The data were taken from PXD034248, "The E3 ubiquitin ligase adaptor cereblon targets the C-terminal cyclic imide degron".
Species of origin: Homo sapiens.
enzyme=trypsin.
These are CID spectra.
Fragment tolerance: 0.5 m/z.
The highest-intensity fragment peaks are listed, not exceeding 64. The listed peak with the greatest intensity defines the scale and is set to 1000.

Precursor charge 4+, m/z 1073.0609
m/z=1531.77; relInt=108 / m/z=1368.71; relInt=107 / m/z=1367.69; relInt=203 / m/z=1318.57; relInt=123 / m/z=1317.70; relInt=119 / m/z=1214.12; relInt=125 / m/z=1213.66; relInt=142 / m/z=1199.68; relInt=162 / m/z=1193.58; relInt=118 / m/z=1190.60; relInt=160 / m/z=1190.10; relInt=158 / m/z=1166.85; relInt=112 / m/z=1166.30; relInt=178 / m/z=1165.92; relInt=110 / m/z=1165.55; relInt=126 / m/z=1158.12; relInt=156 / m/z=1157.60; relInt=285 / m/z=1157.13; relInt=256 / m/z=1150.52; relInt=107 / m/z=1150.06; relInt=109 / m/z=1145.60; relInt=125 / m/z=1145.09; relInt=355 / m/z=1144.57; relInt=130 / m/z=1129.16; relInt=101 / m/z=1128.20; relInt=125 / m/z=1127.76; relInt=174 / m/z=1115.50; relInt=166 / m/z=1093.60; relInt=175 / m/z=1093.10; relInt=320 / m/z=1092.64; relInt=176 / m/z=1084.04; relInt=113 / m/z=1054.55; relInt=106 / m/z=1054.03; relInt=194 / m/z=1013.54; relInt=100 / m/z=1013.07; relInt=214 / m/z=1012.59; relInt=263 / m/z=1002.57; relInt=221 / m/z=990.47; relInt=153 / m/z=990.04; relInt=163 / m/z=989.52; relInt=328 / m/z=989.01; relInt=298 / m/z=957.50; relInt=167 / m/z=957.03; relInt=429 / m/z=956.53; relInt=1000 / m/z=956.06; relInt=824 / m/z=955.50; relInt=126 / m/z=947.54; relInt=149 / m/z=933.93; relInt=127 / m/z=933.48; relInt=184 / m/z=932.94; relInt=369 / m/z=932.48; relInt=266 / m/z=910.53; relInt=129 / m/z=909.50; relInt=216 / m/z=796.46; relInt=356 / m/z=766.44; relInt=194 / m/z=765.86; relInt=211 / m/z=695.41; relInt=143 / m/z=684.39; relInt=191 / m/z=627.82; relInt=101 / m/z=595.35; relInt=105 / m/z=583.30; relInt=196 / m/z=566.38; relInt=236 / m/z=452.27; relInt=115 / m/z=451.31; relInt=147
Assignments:
y1: 451.31
y2: 566.38
b2: 583.30
y3: 695.41
y4: 796.46
y5: 909.50
y5 iso1: 910.53
y11(2+): 956.53
b13(2+): 989.01
y12(2+) or y20(3+): 1012.59
y13(2+): 1092.64
y14(2+): 1157.60
b16(2+): 1190.10
y15(2+): 1213.66
b8: 1367.69
b8 iso1: 1368.71
Top hit: [+304.2071]-FMPIM[+15.9949]QWLYFDALEC[+57.0215]LPEDK[+304.2071]EVLTEDK[+304.2071]
Probability correct: 85%
Other possibilities: [+304.2071]-FM[+15.9949]PIMQWLYFDALEC[+57.0215]LPEDK[+304.2071]EVLTEDK[+304.2071] [10%]
Elemental formula: C178[13C]21H305N35[15N]6O56S3
Precursor mass error: +4.1 ppm
Cleavages seen: 11 of 26
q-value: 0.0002
Protein's organism: Homo sapiens
Neutral mass: 4288.214 Da
Residues the ladder does not order: F1-M2, P3-L8, Y9-A12, C15-L16, P17-V22